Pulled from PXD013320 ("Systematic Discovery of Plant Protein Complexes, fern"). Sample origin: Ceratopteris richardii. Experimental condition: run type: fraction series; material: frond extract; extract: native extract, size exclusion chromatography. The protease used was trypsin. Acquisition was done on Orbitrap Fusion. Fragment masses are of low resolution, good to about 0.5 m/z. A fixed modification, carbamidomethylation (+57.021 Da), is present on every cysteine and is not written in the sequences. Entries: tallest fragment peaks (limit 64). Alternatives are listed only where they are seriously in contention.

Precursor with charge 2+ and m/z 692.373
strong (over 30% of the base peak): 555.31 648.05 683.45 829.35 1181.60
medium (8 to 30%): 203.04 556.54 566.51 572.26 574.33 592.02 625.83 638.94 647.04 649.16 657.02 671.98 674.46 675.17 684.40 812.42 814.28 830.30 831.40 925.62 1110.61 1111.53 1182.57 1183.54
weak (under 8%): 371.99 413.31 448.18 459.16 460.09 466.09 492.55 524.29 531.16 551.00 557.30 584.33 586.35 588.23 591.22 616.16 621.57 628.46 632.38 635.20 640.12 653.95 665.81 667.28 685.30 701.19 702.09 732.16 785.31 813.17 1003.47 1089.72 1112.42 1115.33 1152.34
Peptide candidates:
1) SLEELEQPALALA | 99%
PTMs: none
Molecular formula: C61H102N14O22
Calculated monoisotopic mass: 1382.7293 Da
Intensity explained: 28%
Bond coverage: 6 of 12
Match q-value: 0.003
Organism: Ceratopteris richardii
Fragment matches: y2 (203.04), b4 (459.16), y6 (555.31), b5 (572.26), b6 (701.19), y8 (812.42), b7 (829.35), b7 13C (830.30), y9 (925.62), b10 (1110.61), b11 (1181.60), b11 13C (1182.57)